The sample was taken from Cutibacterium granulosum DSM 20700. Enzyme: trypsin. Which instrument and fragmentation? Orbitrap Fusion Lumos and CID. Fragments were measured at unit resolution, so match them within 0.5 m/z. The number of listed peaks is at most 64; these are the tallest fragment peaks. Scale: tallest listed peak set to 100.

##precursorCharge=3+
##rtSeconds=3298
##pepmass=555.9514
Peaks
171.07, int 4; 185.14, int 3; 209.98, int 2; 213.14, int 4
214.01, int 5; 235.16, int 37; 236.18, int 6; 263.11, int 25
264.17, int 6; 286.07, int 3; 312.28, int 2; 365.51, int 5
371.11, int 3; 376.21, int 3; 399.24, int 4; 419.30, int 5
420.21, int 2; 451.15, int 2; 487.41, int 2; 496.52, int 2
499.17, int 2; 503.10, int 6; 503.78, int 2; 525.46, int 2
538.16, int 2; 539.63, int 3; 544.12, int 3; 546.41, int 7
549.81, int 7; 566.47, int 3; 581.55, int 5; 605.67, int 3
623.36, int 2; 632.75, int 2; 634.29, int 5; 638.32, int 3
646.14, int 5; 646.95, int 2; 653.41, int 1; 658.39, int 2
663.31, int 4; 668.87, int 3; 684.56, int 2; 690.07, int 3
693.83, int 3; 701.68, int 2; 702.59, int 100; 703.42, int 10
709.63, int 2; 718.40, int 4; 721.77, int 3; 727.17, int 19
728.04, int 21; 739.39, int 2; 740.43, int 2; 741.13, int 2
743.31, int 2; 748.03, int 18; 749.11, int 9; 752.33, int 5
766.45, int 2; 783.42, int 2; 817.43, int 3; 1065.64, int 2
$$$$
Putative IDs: {"YVLENSGHLSFPFR": "confident"}
Modified residues: none
Molecular formula: C78H112N20O21
Theoretical neutral mass: 1664.8311 Da
Error: +0.8 ppm
Share of listed intensity explained: 44%
Backbone bonds with an ion: 5 of 13
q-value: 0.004
Observed mass: 1664.832 Da
Peak assignments: y3 (419.30), y4 (566.47), y10²⁺ (581.55), y12²⁺ (702.59), b2 (263.11), b3 (376.21), a2 (235.16), y3 iso1 (420.21)